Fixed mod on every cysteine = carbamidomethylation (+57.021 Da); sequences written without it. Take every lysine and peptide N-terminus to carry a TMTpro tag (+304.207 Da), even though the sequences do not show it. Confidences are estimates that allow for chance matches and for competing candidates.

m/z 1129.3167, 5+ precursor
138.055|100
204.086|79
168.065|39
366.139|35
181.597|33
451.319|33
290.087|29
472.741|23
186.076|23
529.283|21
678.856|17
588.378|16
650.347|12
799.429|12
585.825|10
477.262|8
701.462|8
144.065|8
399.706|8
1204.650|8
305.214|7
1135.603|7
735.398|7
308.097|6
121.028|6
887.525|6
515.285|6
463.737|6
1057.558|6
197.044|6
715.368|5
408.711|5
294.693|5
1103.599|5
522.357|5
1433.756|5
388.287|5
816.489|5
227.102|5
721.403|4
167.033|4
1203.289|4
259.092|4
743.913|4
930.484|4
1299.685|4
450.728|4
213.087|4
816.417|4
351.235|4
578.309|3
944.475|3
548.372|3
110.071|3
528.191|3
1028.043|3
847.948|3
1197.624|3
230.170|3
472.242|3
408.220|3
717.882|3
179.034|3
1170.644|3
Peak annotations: ox HexNAc fragment at 138.055; ox HexNAc at 204.086; ox HexNAc-2H2O at 168.065; ox HexHexNAc at 366.139; y1 at 451.319; ox NeuGc-H2O at 290.087; b6++ at 472.741; ox HexNAc-H2O at 186.076; b7++ at 529.283; b10++ at 678.856; y2 at 588.378; b9++ at 650.347; b12++ at 799.429; b8++ at 585.825; b2 at 477.262; y3 at 701.462; ox HexNAc fragment at 144.065; b5-H2O++ at 399.706; y8 at 1204.650; tag ion at 305.214; Y0+++ at 1135.603; b11++ at 735.398; ox NeuGc at 308.097; y5 at 887.525; b6-H2O++ at 463.737; b7 at 1057.558; b4 at 715.368; b5++ at 408.711; y2++ at 294.693; y7 at 1103.599; y10 at 1433.756; y4 at 816.489; Y1+++ at 1203.289; b9 at 1299.685; b5 at 816.417; y3++ at 351.235; b3 at 578.309; b6 at 944.475; imm. H at 110.071; ox Hex2HexNAc at 528.191; b16-H2O++ at 1028.043; b8 at 1170.644
Best match: GDTHTQILEGLQFN[Glycan:HexNAc4Hex5NeuGc2]LTQTSEADIHK at M+1
Certainty: 90%
PTMs: an N-glycan of composition HexNAc4Hex5NeuGc2 on N14; Chemical formula: C220[13C]14H376N42[15N]4O112; Matched intensity: 84%; Backbone bonds with an ion: 19 of 24; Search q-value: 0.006; Order taken from the database: G1-D2, F13-L15, T16-Q17, S19-E20

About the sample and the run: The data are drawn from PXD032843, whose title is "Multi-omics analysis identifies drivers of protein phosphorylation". Organism: Mus musculus. Conditions of this sample: strain: Collaborative Cross strains (mixed in multiplex); material: heart; treatment: fasted 6 hours; extract: Fe-NTA phosphopeptide enrichment; multiplexed samples: male and female mice of 58 Collaborative Cross strains plus pooled reference. The protease here was trypsin. Method used for fragmentation: HCD.